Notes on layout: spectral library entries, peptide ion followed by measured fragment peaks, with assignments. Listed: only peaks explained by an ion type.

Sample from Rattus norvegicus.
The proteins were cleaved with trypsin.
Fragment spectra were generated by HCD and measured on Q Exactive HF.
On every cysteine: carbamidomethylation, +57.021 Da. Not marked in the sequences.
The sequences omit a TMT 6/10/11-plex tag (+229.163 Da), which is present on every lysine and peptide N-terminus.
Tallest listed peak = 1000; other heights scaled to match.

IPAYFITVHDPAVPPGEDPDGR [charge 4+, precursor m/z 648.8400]
110.07 : 254 [immonium H]
120.08 : 303 [immonium F]
136.08 : 1000 [immonium Y]
175.12 : 221 [y1]
230.17 : 368 [intact tag]
232.14 : 501 [y2]
284.12 : 146 [internal DPA]
315.26 : 135 [a1]
343.26 : 328 [b1]
399.15 : 120 [internal PGED]
421.69 : 268 [y8^2]
444.22 : 571 [y4]
470.21 : 695 [y9^2]
496.20 : 158 [internal PPGED]
674.41 : 118 [b4]
693.89 : 657 [b10^2]
745.31 : 209 [y7]
777.93 : 324 [b12^2]
778.43 : 346 [b12^2 M+1]
821.47 : 127 [b5]
827.46 : 136 [b13^2]
842.36 : 493 [y8]
1035.62 : 148 [b7]
1134.67 : 114 [b8]
Estimated confidence: high

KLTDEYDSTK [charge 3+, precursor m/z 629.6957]
136.08 : 76 [immonium Y]
230.17 : 394 [intact tag]
376.28 : 232 [y1]
401.28 : 88 [b3^2]
458.80 : 1000 [b4^2]
523.33 : 98 [b5^2]
564.36 : 168 [y3]
623.70 : 107 [precursor-H2O^3]
662.37 : 184 [b7^2]
679.39 : 51 [y4]
842.44 : 69 [y5]
971.49 : 446 [y6]
1086.53 : 51 [y7]
Estimated confidence: high

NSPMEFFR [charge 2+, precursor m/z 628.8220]
102.06 : 90 [immonium E]
120.08 : 828 [immonium F]
158.09 : 100 [y1-NH3]
175.12 : 533 [y1]
230.17 : 1000 [intact tag]
431.25 : 85 [b2]
469.26 : 78 [y3]
788.38 : 162 [b5]
935.44 : 87 [b6]
Estimated confidence: fairly high

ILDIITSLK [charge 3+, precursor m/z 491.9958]
171.08 : 46 [internal TS-H2O]
189.09 : 82 [internal TS]
230.17 : 168 [intact tag]
343.25 : 53 [b1]
376.28 : 1000 [y1]
489.36 : 931 [y2]
571.37 : 765 [b3]
576.40 : 234 [y3]
677.44 : 308 [y4]
684.45 : 551 [b4]
797.53 : 136 [b5]
Estimated confidence: high

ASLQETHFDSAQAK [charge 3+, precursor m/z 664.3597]
102.06 : 37 [immonium E]
110.07 : 1000 [immonium H]
120.08 : 52 [immonium F]
211.12 : 63 [internal TH-CO]
230.17 : 189 [intact tag]
239.11 : 56 [internal TH]
257.14 : 41 [internal HF-CO]
285.14 : 54 [internal HF]
301.21 : 68 [b1]
315.19 : 56 [y4-NH3^2]
376.28 : 295 [y1]
388.24 : 69 [b2]
400.16 : 42 [internal HFD]
447.31 : 441 [y2]
489.76 : 149 [b7-H2O^2]
498.27 : 35 [y7^2]
498.77 : 360 [b7^2]
501.32 : 114 [b3]
566.80 : 109 [y8^2]
572.30 : 100 [b8^2]
575.37 : 372 [y3]
617.33 : 59 [y9^2]
620.81 : 29 [b9-H2O^2]
629.38 : 218 [b4]
629.82 : 417 [b9^2]
646.41 : 221 [y4]
658.35 : 125 [precursor-H2O^3]
673.33 : 144 [b10^2]
699.85 : 101 [b11-H2O^2]
708.85 : 61 [b11^2]
715.43 : 32 [y5-H2O]
730.43 : 49 [a5]
733.44 : 393 [y5]
758.43 : 397 [b5]
772.88 : 94 [b12^2]
831.48 : 92 [a6]
841.46 : 183 [b6-H2O]
848.47 : 594 [y6]
859.48 : 593 [b6]
978.52 : 32 [b7-H2O]
995.54 : 469 [y7]
Estimated confidence: high

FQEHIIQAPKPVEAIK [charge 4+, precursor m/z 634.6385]
101.07 : 68 [immonium Q]
110.07 : 393 [immonium H]
230.17 : 254 [intact tag]
251.15 : 52 [internal HI]
376.28 : 181 [y1]
386.20 : 1000 [b4^2]
442.75 : 362 [b5^2]
455.32 : 76 [internal PK]
489.36 : 71 [y2]
499.29 : 103 [b6^2]
505.30 : 82 [b2]
526.36 : 75 [internal APK]
560.40 : 131 [y3]
563.32 : 166 [b7^2]
670.44 : 663 [y8^2]
689.44 : 113 [y4]
705.96 : 258 [y9^2]
761.48 : 174 [y10-NH3^2]
769.98 : 212 [y10^2]
771.40 : 392 [b4]
826.00 : 68 [b10^2]
826.53 : 256 [y11^2]
884.49 : 73 [b5]
885.56 : 269 [y6]
Estimated confidence: high